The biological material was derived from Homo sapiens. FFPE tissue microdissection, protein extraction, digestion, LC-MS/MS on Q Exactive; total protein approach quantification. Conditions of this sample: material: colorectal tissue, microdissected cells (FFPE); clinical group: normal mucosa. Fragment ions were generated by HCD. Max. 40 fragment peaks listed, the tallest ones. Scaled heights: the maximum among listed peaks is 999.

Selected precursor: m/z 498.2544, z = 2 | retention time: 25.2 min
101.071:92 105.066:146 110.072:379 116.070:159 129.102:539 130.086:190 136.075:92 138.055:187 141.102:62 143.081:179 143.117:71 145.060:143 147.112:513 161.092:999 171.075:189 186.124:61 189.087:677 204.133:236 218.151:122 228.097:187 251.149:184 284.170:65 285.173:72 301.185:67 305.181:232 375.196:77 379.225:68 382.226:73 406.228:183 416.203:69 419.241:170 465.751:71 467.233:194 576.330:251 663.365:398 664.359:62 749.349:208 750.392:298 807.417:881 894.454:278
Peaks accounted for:
* 161.092 = a2
* 807.417 = y9
* 189.087 = b2
* 129.102 = y1-H2O
* 147.112 = y1
* 663.365 = y7
* 750.392 = y8
* 894.454 = y10
* 576.330 = y6
* 204.133 = y2
* 305.181 = y3
* 130.086 = y1-NH3
* 171.075 = b2-H2O
* 228.097 = b3-H2O
* 406.228 = y4
* 145.060 = SG internal
* 186.124 = y2-H2O
Proposed peptides:
- TSGSSGLTTGK, firm
Theoretical neutral mass: 994.4931 Da
Mass error: +1.1 ppm
Share of listed intensity explained: 69%
Bond coverage: 9 of 10
Source protein: MICOS complex subunit MIC60 (IMMT, Q16891)
Protein positions: 35-45
Species: Homo sapiens
Precursor neutral mass: 994.494 Da
Order taken from the database: G6-L7